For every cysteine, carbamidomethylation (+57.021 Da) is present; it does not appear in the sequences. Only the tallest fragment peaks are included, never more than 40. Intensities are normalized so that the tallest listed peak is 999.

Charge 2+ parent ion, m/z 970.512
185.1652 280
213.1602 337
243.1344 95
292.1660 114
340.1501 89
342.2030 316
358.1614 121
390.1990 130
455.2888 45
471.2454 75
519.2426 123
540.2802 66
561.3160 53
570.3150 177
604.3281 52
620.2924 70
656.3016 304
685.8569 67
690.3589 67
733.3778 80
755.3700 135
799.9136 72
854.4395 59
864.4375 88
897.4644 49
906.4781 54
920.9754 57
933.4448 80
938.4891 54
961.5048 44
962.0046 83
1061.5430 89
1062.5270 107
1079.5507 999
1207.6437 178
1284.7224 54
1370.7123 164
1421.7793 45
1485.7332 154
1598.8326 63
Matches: {"VLELDYKPQVVHENEK": 0.99}
Molecular formula: C87H138N22O28 | Intensity explained: 95% | Bond coverage: 13 of 15 | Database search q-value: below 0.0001 | Protein: Beta-ureidopropionase (100329149, D2Y5R5) | Location: 374-389 | Neutral mass: 1939.009 Da
What each peak is: 390.1990: y3, 519.2426: y4, 656.3016: y5, 755.3700: y6, 854.4395: y7, 1079.5507: y9, 540.2802: y9++, 1207.6437: y10, 604.3281: y10++, 1370.7123: y11, 685.8569: y11++, 1485.7332: y12, 1598.8326: y13, 799.9136: y13++, 864.4375: y14++, 920.9754: y15++, 213.1602: b2, 342.2030: b3, 455.2888: b4, 570.3150: b5, 733.3778: b6, 1284.7224: b11, 1421.7793: b12, 897.4644: b15++, 1061.5430: y9-H2O, 1062.5270: y9-NH3, 185.1652: a2, 961.5048: parent-H2O++, 962.0046: parent-NH3++, 243.1344: int(LE), 292.1660: int(YK), 340.1501: int(ELD-H2O), 358.1614: int(ELD), 471.2454: int(LELD), 561.3160: int(PQVVH), 690.3589: int(PQVVHE)

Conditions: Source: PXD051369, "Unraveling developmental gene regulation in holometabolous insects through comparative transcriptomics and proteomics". organism=Bombyx mori. The sample: material: whole animal; time: pupa, day 3 post-pupation; stage: pupa. Protein digestion was performed with trypsin. The fragmentation method was HCD, and the measurements were made on Orbitrap Exploris 480.